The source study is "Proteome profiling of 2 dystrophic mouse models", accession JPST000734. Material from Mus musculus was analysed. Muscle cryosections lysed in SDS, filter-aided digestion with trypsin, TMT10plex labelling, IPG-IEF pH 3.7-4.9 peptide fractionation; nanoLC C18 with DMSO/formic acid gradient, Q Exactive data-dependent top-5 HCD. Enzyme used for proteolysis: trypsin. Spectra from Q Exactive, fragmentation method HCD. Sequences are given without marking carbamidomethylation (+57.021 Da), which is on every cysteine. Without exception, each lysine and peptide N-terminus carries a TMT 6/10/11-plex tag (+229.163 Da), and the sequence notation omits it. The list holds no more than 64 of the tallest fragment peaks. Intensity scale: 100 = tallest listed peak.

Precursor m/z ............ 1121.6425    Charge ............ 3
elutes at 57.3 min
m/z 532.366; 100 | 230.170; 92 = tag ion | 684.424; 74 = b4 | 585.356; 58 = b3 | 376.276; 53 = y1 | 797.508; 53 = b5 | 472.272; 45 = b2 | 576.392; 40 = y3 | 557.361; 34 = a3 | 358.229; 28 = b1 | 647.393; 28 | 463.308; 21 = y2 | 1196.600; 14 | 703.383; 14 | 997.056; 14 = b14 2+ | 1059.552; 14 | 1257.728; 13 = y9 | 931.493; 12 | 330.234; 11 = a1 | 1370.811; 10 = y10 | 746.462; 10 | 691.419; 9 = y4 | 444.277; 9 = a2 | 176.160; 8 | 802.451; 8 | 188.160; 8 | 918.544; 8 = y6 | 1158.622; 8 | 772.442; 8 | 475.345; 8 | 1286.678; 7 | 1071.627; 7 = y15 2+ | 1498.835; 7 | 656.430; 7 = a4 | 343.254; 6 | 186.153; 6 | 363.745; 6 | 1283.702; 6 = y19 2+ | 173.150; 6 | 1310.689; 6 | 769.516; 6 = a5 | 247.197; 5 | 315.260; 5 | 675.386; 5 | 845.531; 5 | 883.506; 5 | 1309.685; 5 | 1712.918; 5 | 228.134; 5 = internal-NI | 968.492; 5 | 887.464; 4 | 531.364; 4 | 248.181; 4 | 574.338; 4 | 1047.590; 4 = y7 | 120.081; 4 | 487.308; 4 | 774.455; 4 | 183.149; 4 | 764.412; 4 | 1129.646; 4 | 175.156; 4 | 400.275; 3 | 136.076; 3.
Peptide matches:
#1 QNIVLPPDDKGELDLPLENLDLSK (0.99)
Formula: C142[13C]12H255N32[15N]3O47 | Theoretical neutral mass: 3361.8953 Da | Source protein: OTU domain-containing protein 4 (Otud4, B2RRE7) | Taxon: Mus musculus | Neutral mass: 3361.906 Da | Order taken from the database: P6-D9, K10-D14, P16-L17, N19-L20